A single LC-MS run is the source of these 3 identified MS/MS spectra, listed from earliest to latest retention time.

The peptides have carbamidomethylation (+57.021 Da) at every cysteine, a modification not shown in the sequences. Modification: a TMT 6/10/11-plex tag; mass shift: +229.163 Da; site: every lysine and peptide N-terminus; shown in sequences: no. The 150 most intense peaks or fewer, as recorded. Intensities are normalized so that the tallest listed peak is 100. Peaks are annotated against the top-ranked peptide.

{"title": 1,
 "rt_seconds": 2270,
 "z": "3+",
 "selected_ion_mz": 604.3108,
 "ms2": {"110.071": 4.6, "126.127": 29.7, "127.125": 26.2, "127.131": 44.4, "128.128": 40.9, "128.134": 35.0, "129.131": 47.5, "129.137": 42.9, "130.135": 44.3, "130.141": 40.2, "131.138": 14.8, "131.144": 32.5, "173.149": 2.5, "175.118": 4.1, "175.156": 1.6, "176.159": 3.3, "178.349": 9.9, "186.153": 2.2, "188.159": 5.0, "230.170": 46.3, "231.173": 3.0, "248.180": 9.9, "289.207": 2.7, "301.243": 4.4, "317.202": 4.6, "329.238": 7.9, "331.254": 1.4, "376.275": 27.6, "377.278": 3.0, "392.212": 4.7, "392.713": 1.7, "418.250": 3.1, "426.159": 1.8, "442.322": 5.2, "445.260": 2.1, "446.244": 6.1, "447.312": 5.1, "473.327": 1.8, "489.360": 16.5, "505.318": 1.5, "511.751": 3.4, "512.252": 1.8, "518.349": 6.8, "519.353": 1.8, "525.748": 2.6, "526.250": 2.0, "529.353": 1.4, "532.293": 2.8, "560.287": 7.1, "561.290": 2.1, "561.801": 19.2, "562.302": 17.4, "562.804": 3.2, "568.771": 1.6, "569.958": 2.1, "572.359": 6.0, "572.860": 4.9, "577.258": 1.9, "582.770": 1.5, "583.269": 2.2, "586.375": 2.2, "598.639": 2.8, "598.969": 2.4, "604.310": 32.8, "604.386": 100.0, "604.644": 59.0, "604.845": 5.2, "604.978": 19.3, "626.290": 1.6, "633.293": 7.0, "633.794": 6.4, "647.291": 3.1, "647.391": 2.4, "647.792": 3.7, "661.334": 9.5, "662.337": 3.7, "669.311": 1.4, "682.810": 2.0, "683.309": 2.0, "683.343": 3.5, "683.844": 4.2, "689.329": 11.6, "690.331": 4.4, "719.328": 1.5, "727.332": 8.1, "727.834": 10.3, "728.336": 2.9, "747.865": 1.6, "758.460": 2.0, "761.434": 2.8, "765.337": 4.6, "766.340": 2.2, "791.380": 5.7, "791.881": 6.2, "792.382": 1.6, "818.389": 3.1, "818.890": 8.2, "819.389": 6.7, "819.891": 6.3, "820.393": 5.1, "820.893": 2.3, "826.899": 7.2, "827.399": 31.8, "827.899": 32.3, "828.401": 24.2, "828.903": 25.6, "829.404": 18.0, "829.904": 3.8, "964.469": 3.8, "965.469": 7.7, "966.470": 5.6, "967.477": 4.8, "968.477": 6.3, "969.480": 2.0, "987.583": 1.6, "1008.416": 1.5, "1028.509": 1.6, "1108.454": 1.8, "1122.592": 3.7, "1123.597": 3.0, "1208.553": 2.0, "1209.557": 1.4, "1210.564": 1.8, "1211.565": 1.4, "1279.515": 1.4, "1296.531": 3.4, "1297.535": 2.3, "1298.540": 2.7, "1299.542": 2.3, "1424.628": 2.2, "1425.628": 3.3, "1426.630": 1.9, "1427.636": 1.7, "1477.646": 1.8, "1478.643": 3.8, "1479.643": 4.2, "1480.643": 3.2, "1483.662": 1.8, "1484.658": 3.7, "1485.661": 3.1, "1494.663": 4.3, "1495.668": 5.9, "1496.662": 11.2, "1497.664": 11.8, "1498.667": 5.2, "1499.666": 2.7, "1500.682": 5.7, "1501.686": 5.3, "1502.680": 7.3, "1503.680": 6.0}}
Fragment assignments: parent(3+) isotope (604.64), reporter (129.13), intact tag (230.17), reporter (127.13), reporter (130.14), reporter (129.14), reporter (128.13), reporter (130.14), reporter (128.13), parent(3+) (604.31), reporter (131.14), reporter (126.13), y1 (376.28), reporter (127.13), parent(3+) 2nd isotope (604.98), y8(2+) (561.80), y8(2+) isotope (562.30), reporter (131.14), b4 (689.33), a4 (661.33), b3 (560.29), y3 (518.35), b2 (446.24), y2 (447.31), b1 (317.20), b4 isotope (690.33), y10(2+) isotope (683.84), a4 isotope (662.34), y8 (1122.59), y10(2+) (683.34), y8(2+) 2nd isotope (562.80), a2 (418.25), y8 isotope (1123.60), intact tag isotope (231.17), y1 isotope (377.28), parent-NH3(3+) (598.64), y5 (761.43), a3 (532.29), a1 (289.21), y4 (647.39), parent-NH3(3+) isotope (598.97), b3 isotope (561.29), y3 isotope (519.35), y11(2+) (747.87)
Likeliest peptide: SENEPIENEAAK + a sodium ion in place of a proton (+21.982 Da) (site open)
Match confidence: 90%
From protein: Succinate--CoA ligase [GDP-forming] subunit beta, mitochondrial (SUCLG2, Q96I99)

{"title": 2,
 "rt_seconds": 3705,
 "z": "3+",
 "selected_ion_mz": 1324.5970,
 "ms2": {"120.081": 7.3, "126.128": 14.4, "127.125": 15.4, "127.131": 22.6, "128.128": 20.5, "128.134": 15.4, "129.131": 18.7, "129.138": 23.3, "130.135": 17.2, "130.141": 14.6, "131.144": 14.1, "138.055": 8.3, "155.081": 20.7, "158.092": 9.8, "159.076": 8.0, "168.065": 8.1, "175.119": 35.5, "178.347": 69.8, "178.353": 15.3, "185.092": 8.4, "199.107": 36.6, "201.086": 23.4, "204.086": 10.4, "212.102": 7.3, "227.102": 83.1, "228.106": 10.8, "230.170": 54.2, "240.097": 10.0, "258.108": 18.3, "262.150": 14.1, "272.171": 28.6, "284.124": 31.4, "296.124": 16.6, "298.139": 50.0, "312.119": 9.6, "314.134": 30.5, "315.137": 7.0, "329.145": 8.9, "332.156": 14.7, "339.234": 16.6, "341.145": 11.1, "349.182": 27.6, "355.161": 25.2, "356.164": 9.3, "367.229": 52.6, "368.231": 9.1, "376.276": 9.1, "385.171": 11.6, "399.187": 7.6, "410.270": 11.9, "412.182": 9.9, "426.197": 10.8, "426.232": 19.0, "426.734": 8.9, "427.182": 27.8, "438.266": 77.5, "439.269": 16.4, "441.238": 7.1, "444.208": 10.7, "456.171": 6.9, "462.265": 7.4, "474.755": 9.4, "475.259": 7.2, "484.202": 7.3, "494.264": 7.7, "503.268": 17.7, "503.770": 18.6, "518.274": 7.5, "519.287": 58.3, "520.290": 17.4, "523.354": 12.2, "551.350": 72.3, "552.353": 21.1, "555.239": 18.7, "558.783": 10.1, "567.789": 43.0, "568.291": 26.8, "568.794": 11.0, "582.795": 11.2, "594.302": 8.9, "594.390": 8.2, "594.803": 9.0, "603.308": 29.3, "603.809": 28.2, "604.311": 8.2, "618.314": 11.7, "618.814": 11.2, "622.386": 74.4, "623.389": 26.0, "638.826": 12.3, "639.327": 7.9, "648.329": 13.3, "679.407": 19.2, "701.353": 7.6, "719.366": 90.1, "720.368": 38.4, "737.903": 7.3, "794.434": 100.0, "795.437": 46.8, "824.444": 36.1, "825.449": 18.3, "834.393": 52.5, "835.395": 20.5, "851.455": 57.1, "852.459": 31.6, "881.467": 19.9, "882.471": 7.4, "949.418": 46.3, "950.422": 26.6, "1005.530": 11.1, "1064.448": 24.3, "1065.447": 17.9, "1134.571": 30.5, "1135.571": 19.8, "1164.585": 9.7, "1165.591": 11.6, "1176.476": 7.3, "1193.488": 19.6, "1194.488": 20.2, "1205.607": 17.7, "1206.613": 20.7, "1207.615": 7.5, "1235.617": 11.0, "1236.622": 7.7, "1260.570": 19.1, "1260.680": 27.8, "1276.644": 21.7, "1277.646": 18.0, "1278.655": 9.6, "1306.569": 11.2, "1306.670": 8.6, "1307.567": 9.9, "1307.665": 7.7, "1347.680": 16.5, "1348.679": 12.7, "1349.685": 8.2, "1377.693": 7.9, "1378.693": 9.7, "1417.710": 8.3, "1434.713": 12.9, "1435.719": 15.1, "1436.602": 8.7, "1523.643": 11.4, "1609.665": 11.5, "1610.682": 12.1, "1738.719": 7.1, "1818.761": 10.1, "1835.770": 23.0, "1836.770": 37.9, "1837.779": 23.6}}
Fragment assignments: b6 (794.43), y7 (719.37), int(PE) (227.10), b2 (438.27), b4 (622.39), b3 (551.35), y5 (519.29), b7 (851.46), intact tag (230.17), b1 (367.23), y8 (834.39), int(PEA) (298.14), b6 isotope (795.44), y9 (949.42), b10(2+) (567.79), y7 isotope (720.37), y17 isotope (1836.77), int(PE-CO) (199.11), y1 (175.12), b7 isotope (852.46), int(PGE) (284.12), int(SPE) (314.13), b10 (1134.57), b11(2+) (603.31), b11(2+) isotope (603.81), int(PEAE) (427.18), y3 (349.18), b10(2+) isotope (568.29), y9 isotope (950.42), b4 isotope (623.39), int(PGEA) (355.16), y10 (1064.45), y17 2nd isotope (1837.78), int(EA) (201.09), reporter (129.14), y17 (1835.77), reporter (127.13), b12 (1276.64), b3 isotope (552.35), int(GP) (155.08), b11 isotope (1206.61), reporter (128.13), y8 isotope (835.40), y11 isotope (1194.49), b10 isotope (1135.57), y11 (1193.49), b5 (679.41), b7(2+) (426.23), reporter (129.13), int(PEAEQ) (555.24), b9(2+) isotope (503.77), int(EQ) (258.11), b12 isotope (1277.65), y10 isotope (1065.45), b11 (1205.61), b9(2+) (503.27), y5 isotope (520.29), reporter (130.14), int(SPE-H2O) (296.12), a1 (339.23), b13 (1347.68), b2 isotope (439.27), reporter (128.13), reporter (127.13), b14 isotope (1435.72), y3-NH3 (332.16), reporter (130.14), reporter (126.13), reporter (131.14), y2 (262.15), y6 (648.33), b14 (1434.71), b13 isotope (1348.68), b12(2+) (638.83), a3 (523.35), a2 (410.27), int(ASPE) (385.17), y15 (1609.67), y12 (1306.57), int(GPGE) (341.15), b9 (1005.53), b10(2+) 2nd isotope (568.79), int(PE) isotope (228.11), int(PGEAA) (426.20), y17-NH3 (1818.76), b10-H2O(2+) (558.78), int(EQ-H2O) (240.10), y12 isotope (1307.57), y1-NH3 (158.09), b12 2nd isotope (1278.66), b8(2+) (474.76), int(PGEA) isotope (356.16), b1 isotope (368.23), b11-H2O(2+) isotope (594.80), b11-H2O(2+) (594.30), int(AEQ) (329.15), b7(2+) isotope (426.73), int(SP) (185.09), a4 (594.39), b13 2nd isotope (1349.69), b11(2+) 2nd isotope (604.31), int(AS) (159.08), b12(2+) isotope (639.33), b9-H2O(2+) (494.26), y7-H2O (701.35), b11 2nd isotope (1207.62), y4 (462.27), int(GPG) (212.10), Imm-F (120.08), b8(2+) isotope (475.26), y16 (1738.72), int(SPE) isotope (315.14)
Likeliest peptide: HALAGDGPGEAAASPEAEQFPESSELEDDDAEGLSSR with an M+1 precursor
Match confidence: 95%
Bond coverage: 29 of 36 | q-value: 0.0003 | From protein: Sorting nexin-21 (SNX21, Q969T3)

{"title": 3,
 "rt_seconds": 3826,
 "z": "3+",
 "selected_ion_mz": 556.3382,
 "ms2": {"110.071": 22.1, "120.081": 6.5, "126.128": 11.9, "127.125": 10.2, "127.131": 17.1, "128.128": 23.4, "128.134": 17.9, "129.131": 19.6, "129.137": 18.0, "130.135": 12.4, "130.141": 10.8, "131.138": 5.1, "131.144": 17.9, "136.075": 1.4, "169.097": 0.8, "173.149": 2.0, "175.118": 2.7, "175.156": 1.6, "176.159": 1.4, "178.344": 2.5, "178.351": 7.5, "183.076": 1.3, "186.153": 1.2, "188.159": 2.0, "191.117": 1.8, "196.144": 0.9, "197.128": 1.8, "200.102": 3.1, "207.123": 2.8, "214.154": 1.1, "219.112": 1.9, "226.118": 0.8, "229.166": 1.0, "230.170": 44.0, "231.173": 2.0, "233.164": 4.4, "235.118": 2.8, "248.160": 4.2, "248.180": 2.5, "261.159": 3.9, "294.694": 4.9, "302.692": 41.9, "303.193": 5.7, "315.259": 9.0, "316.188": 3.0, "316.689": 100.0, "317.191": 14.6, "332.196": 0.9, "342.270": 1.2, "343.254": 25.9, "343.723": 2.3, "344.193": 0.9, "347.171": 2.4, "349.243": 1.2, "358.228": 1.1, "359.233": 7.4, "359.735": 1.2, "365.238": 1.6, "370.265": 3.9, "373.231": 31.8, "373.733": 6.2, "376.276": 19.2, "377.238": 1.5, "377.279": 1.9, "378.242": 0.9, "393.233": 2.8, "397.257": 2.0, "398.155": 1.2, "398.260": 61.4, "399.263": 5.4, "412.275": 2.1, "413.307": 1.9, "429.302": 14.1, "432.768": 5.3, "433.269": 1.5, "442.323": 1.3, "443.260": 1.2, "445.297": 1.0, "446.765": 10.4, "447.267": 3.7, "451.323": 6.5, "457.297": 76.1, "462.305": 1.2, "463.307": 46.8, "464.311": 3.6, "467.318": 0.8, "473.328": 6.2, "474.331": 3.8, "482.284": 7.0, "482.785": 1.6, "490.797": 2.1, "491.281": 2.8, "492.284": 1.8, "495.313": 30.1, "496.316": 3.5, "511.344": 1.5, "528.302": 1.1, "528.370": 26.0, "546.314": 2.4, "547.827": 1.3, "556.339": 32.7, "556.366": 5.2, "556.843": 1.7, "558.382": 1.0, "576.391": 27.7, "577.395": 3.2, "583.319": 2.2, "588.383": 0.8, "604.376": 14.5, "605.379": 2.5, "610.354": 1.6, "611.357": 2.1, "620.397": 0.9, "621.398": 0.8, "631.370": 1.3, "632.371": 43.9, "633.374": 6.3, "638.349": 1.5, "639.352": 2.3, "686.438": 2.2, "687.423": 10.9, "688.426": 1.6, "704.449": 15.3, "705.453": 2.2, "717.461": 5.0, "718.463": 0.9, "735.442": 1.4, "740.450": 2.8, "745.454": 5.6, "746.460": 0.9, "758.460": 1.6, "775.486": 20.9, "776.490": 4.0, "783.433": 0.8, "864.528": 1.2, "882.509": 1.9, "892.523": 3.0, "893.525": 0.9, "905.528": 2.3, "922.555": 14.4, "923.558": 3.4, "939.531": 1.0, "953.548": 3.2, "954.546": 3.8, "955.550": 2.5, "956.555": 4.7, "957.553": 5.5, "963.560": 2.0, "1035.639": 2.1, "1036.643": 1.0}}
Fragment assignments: b4(2+) (316.69), b2 (398.26), y2 (463.31), intact tag (230.17), b4 (632.37), parent(3+) (556.34), b5(2+) (373.23), b3 (495.31), y3 (576.39), reporter (128.13), Imm-H (110.07), y5 (775.49), reporter (129.13), y1 (376.28), reporter (129.14), reporter (128.13), reporter (131.14), reporter (127.13), y4 (704.45), b4(2+) isotope (317.19), a4 (604.38), y6 (922.56), reporter (130.14), reporter (126.13), y4-NH3 (687.42), reporter (130.14), b6(2+) (446.77), reporter (127.13), b7(2+) (482.28), Imm-F (120.08), b4 isotope (633.37), b5(2+) isotope (373.73), b5 (745.45), b2 isotope (399.26), reporter (131.14), a5 (717.46), int(LF-CO) (233.16), y5 isotope (776.49), a2 (370.27), int(LF) (261.16), b6(2+) isotope (447.27), y2 isotope (464.31), b3 isotope (496.32), y6 isotope (923.56), y3 isotope (577.40), int(AQ) (200.10), b6 (892.52), int(PH) (235.12), int(PH-CO) (207.12), a4 isotope (605.38), b8(2+) (546.31), int(FAQ) (347.17), y6-NH3 (905.53), y4-H2O(2+) (343.72), y4 isotope (705.45), y4-H2O (686.44), y7 (1035.64), intact tag isotope (231.17), b7 (963.56), int(FA) (219.11), y1 isotope (377.28), int(FA-CO) (191.12), y4-NH3 isotope (688.43), y5-NH3 (758.46), b7(2+) isotope (482.79), a6 (864.53), y2-H2O (445.30), y7 isotope (1036.64), y3-H2O (558.38), a5 isotope (718.46), int(LFA) (332.20), b5 isotope (746.46), b6 isotope (893.53), a3 (467.32), int(AP) (169.10)
Likeliest peptide: PAPHLFAQLSK
Match confidence: 99%
Precursor error: -2.7 ppm | Bond coverage: 9 of 10 | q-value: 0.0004

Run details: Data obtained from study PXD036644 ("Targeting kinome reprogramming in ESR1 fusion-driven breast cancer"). Organisms in this study: Homo sapiens and Mus musculus. The sample: material: patient-derived xenograft tumor; clinical group: ER-positive breast cancer; fraction: 04. Protease: trypsin. How were the spectra acquired? On LTQ Orbitrap, using HCD.